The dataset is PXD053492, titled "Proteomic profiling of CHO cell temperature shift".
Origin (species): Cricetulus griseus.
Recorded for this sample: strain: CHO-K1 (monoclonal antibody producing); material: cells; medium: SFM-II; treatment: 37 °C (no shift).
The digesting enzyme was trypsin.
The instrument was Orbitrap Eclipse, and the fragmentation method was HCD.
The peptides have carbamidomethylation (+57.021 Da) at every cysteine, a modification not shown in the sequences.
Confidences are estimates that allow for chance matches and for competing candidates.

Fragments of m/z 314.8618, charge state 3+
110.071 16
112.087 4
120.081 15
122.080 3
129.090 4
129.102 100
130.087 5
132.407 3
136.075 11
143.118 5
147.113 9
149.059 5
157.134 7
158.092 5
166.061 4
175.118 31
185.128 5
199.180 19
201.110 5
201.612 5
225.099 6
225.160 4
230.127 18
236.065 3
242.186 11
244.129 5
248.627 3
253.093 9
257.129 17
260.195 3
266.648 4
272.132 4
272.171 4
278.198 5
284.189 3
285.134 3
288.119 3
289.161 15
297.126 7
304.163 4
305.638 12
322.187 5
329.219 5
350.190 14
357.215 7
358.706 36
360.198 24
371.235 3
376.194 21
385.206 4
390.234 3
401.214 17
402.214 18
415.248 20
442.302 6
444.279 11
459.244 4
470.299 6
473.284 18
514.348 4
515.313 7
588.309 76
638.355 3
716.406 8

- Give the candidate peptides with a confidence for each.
  ILKDIANR
Certainty: 99%

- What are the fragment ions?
  175.118 -> y1, 289.161 -> y2, 360.198 -> y3, 473.284 -> y4, 588.309 -> y5, 716.406 -> y6, 358.706 -> y6²⁺, 415.248 -> y7²⁺, 470.299 -> b4, 158.092 -> y1-NH3, 272.132 -> y2-NH3, 350.190 -> y6-NH3²⁺, 199.180 -> a2, 442.302 -> a4, 357.215 -> LKD internal, 112.087 -> imm. R-NH3

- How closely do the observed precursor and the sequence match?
  The theoretical value, m/z 314.8625, yields a relative error of -2.4 ppm.

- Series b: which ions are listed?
  b4.

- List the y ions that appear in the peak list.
  y1, y2, y3, y4, y5, y6 and y7.

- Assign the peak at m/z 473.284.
  The identity of the m/z 473.284 peak is y4: the last 4 residues (IANR), charge 1+.